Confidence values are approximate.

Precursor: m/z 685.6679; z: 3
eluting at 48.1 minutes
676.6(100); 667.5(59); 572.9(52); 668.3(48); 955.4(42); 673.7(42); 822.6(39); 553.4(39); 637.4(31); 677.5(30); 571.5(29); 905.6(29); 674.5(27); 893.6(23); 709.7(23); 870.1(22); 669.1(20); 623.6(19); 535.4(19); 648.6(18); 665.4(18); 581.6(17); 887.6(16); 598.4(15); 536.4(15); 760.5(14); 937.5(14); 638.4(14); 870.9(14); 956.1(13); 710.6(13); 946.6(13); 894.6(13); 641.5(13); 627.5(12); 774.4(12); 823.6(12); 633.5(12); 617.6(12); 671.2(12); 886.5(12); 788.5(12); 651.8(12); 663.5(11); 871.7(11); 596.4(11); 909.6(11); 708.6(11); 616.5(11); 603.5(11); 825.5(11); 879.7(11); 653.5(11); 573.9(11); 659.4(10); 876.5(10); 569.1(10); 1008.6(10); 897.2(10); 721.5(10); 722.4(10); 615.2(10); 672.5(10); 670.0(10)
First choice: AGAVSETTATDSAANATFE[Methyl]VK
Estimated probability: 0.40
Lower-ranked matches: another sequence or form - 0.60
Precursor neutral mass: 2053.982 Da
Annotated peaks:
676.6(100) [?]; 667.5(59) [?]; 572.9(52) [b13-H2O²⁺]; 668.3(48) [?]; 955.4(42) [b20²⁺]; 673.7(42) [?]; 822.6(39) [y7]; 553.4(39) [?]; 637.4(31) [y5]; 677.5(30) [?]; 571.5(29) [?]; 905.6(29) [b19²⁺]; 674.5(27) [?]; 893.6(23) [y8]; 709.7(23) [?]; 870.1(22) [?]; 669.1(20) [?]; 623.6(19) [?]; 535.4(19) [?]; 648.6(18) [?]; 665.4(18) [?]; 581.6(17) [?]; 887.6(16) [?]; 598.4(15) [?]; 536.4(15) [?]; 760.5(14) [b17²⁺ or a9]; 937.5(14) [?]; 638.4(14) [y5 iso1]; 870.9(14) [?]; 956.1(13) [?]; 710.6(13) [?]; 946.6(13) [?]; 894.6(13) [y8 iso1]; 641.5(13) [?]; 627.5(12) [?]; 774.4(12) [?]; 823.6(12) [y7 iso1]; 633.5(12) [?]; 617.6(12) [b14²⁺]; 671.2(12) [?]; 886.5(12) [?]; 788.5(12) [b9]; 651.8(12) [?]; 663.5(11) [?]; 871.7(11) [?]; 596.4(11) [?]; 909.6(11) [?]; 708.6(11) [y6]; 616.5(11) [b7]; 603.5(11) [?]; 825.5(11) [?]; 879.7(11) [?]; 653.5(11) [?]; 573.9(11) [?]; 659.4(10) [?]; 876.5(10) [?]; 569.1(10) [?]; 1008.6(10) [?]; 897.2(10) [?]; 721.5(10) [?]; 722.4(10) [?]; 615.2(10) [?]; 672.5(10) [?]; 670.0(10) [?]

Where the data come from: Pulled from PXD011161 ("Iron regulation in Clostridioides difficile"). Taxon: Clostridioides difficile 050-P50-2011. Recorded for this sample: material: cells (cytoplasmic proteome); genotype: wild type; treatment: low iron; dose: 0.2 µM iron; time: exponential growth phase; medium: Clostridium difficile minimal medium (CDMM). Protease used: trypsin. Acquired on LTQ Orbitrap Elite with CID. Fragment m/z values are accurate only to about 0.5.